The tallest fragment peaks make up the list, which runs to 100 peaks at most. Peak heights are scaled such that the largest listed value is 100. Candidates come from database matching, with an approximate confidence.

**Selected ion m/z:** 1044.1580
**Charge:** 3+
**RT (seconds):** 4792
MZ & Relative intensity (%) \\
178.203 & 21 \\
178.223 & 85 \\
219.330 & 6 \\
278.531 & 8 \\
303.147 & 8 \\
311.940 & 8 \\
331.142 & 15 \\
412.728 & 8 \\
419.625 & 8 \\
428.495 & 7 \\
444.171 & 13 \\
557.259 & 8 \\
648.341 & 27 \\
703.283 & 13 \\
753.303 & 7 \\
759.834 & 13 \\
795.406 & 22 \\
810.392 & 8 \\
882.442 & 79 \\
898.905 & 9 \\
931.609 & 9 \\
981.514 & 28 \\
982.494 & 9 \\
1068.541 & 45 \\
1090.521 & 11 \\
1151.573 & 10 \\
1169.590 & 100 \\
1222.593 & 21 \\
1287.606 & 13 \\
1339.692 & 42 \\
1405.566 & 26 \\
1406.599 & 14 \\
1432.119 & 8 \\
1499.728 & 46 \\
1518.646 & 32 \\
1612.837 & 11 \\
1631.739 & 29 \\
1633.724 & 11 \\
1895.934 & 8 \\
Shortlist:
1) ADQELMTYSHDNIIC[Carbamidomethyl]GITSVSFSK[GG]SGR 0.90
Mods: carbamidomethylation on C15 and a diglycine remnant of ubiquitin on K24 | Intensity explained: 66% | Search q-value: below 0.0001 | Residues whose order the peaks leave open: A1-E4, M6-N12, G16-I17, S23-R27
Peak labels:
mz,ion
331.14,int. IC[Carbamidomethyl]G
444.17,b4+
557.26,b5+
648.34,y5+
703.28,b12++
759.83,b13++
795.41,y6+
882.44,y7+
981.51,y8+
1068.54,y9+
1151.57,y10-H2O+
1169.59,y10+
1287.61,y22++
1339.69,y12+
1405.57,b12+
1499.73,y13+
1518.65,b13+
1631.74,b14+

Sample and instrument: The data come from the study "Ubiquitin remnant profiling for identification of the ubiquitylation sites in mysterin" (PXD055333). organism=Homo sapiens. Recorded for this sample: strain: HEK293T; material: cells; genotype: mysterin RING finger mutant (H4014N) overexpression; extract: K-ε-GG ubiquitin remnant peptide enrichment. Peptides were generated by digestion with trypsin. MS/MS on Orbitrap Fusion Lumos, fragmentation by HCD.